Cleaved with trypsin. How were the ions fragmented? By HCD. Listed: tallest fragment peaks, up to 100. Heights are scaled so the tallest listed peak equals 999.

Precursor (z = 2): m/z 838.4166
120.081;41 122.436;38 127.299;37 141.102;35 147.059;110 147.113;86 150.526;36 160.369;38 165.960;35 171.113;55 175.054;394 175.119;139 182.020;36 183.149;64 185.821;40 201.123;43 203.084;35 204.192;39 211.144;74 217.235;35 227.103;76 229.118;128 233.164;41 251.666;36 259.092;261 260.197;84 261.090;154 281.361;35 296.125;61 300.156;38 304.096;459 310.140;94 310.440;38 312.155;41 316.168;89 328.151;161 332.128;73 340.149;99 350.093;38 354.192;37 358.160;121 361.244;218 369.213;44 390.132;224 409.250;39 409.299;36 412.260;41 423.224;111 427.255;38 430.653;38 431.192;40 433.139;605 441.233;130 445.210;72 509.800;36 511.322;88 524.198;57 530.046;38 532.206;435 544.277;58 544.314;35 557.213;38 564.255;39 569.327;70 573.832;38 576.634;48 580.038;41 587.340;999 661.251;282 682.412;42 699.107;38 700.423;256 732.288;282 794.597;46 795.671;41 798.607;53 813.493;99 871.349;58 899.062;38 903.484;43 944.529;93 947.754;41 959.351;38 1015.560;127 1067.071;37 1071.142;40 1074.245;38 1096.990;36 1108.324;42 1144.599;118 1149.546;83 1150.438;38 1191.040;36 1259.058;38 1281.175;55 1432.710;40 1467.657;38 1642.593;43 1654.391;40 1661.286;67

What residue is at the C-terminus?
Lysine, i.e. K.

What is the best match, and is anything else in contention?
  (carb)-MEEVEAMLLPETLK	99%

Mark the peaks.
| m/z | ion |
|---|---|
| 147.113 | y1+ |
| 260.197 | y2+ |
| 361.244 | y3+ |
| 587.340 | y5+ |
| 700.423 | y6+ |
| 175.054 | b1+ |
| 304.096 | b2+ |
| 433.139 | b3+ |
| 532.206 | b4+ |
| 661.251 | b5+ |
| 732.288 | b6+ |
| 569.327 | y5-H2O+ |
| 682.412 | y6-H2O+ |
| 147.059 | a1+ |
| 183.149 | LP-CO internal |
| 201.123 | EV-CO internal |
| 203.084 | AM internal |
| 211.144 | LP internal |
| 227.103 | PE internal |
| 229.118 | EV internal |
| 259.092 | EE internal |
| 300.156 | VEA internal |
| 310.140 | PET-H2O internal |
| 316.168 | AML internal |
| 328.151 | PET internal |
| 332.128 | EAM internal |
| 340.149 | EEV-H2O internal |
| 358.160 | EEV internal |
| 431.192 | VEAM internal |
| 441.233 | LPET internal |
| 445.210 | EAML internal |